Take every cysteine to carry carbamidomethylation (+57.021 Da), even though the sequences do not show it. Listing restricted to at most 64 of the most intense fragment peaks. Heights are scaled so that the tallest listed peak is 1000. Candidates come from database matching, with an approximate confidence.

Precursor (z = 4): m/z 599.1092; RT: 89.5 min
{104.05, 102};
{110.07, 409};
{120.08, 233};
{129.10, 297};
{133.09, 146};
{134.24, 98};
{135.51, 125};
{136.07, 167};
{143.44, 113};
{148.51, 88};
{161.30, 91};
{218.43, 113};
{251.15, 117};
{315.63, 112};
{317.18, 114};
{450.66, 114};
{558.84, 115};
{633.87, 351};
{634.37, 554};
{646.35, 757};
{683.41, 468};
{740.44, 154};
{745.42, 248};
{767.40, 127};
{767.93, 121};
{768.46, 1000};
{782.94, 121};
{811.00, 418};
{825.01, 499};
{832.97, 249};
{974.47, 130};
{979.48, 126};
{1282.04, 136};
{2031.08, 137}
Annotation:
110.07	immonium H
129.10	y1-H2O
251.15	b2
633.87	b11++
646.35	y7
683.41	b12++
745.42	y8
768.46	b14++
825.01	b15++
Plausible peptides:
1. LHRLPIPRPGEVLGLVGTNGIGK, 90%
Formula: C108H185N33O28 | Monoisotopic mass: 2392.4067 Da | Share of listed intensity explained: 51% | Backbone bonds with an ion: 6 of 22 | From protein: ATP-binding cassette sub-family E member 1 (ABCE1, P61221) | Protein positions: 94-116 | Organism: Homo sapiens | Measured neutral mass: 2392.408 Da | Stretches of unproven order: L1-H2, R3-E11, L13-G14, G17-K23

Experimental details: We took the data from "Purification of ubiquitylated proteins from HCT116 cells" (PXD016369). The biological material was derived from Homo sapiens. The proteins were cleaved with trypsin. MS instrument: Q Exactive.